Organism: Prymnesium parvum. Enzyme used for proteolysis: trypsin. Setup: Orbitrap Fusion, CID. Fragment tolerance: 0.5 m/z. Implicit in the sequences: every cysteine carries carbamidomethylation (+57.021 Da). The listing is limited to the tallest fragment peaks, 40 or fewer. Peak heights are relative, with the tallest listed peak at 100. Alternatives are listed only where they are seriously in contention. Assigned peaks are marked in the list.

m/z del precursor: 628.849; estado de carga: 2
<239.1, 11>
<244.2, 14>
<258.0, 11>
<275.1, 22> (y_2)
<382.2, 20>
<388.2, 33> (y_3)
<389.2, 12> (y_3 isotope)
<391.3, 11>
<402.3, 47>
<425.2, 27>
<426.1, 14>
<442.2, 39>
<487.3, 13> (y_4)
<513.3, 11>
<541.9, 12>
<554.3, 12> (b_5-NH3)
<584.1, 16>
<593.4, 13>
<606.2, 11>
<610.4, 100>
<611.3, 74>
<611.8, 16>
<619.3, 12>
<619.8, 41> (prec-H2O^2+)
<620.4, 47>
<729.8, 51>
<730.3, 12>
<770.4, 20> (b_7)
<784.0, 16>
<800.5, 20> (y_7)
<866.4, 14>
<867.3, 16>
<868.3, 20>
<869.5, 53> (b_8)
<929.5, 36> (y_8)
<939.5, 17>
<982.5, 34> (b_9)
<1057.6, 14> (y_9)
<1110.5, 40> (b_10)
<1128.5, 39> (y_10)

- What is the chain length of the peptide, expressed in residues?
  Residue count: 11.

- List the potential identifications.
  KAQENAQVLQK
ID confidence: almost certain, 99%

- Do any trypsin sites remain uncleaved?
  Cleavage did not occur after K1; the total is 1.

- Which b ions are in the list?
  b7, b8, b9 and b10.

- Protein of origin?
  Methyl-accepting transducer domain-containing protein (AB1Y20_018747, A0AB34JR13), residues 195 to 205; the same sequence is also encoded elsewhere (other genes: 2).